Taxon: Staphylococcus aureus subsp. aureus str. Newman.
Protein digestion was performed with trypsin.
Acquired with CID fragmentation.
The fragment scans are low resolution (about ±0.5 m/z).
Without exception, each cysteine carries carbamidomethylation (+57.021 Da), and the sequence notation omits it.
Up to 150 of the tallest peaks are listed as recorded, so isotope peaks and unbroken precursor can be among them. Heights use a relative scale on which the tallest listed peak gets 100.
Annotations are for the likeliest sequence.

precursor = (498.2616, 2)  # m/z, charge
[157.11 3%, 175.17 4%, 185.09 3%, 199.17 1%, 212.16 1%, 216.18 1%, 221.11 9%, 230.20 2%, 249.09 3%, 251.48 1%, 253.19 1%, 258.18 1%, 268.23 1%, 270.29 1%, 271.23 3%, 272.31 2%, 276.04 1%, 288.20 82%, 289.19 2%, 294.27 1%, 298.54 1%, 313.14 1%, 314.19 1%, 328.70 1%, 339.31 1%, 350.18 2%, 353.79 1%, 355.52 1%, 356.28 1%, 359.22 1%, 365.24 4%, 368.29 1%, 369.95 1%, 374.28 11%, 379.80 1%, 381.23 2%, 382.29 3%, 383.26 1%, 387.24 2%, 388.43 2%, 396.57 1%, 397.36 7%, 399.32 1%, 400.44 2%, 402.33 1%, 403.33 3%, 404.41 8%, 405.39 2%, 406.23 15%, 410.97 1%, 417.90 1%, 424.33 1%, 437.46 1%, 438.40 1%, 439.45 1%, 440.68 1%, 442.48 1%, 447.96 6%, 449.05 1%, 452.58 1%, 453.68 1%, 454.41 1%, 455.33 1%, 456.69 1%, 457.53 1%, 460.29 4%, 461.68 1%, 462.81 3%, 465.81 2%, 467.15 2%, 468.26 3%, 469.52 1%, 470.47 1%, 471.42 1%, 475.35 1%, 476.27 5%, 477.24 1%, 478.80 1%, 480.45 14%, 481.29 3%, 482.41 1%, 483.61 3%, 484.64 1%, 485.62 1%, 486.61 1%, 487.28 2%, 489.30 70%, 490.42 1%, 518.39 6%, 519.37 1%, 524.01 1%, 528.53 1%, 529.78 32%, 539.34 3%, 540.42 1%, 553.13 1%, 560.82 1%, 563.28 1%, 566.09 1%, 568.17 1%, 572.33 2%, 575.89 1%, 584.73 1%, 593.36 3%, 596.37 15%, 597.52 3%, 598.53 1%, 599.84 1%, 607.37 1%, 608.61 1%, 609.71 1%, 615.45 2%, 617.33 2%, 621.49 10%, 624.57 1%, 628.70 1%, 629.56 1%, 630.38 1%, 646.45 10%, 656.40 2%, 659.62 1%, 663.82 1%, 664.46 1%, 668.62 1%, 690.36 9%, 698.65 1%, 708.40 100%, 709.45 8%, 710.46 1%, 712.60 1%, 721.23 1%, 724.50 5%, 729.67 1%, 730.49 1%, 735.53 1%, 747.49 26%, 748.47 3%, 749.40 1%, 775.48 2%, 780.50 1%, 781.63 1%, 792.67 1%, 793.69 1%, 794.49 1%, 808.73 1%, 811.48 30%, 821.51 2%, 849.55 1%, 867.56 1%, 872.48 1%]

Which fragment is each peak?
157.11: y_1-H2O, 175.17: y_1, 221.11: a_2, 249.09: b_2, 271.23: y_2-NH3, 288.20: y_2, 374.28: y_6 2+, 403.33: y_3, 447.96: y_7 2+, 460.29: b_4-H2O, 489.30: precursor-H2O 2+, 518.39: y_4, 519.37: y_4 isotope, 593.36: b_5, 646.45: y_5, 690.36: b_6-H2O, 708.40: b_6, 709.45: b_6 isotope, 747.49: y_6, 748.47: y_6 isotope, 821.51: b_7

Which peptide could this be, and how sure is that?
1. TFTKDDIR	almost certain, 99%

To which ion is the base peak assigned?
The signal at m/z 708.40 is annotated b_6: the first 6 residues (TFTKDD), charge 1+.

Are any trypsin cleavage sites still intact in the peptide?
The chain stayed uncut after K4, which makes 1.

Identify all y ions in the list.
y1, y2, y3, y4, y5, y6 and y7.

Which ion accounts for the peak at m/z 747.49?
The ion y_6 gives the peak at m/z 747.49; it corresponds to the last 6 residues (TKDDIR), charge 1+.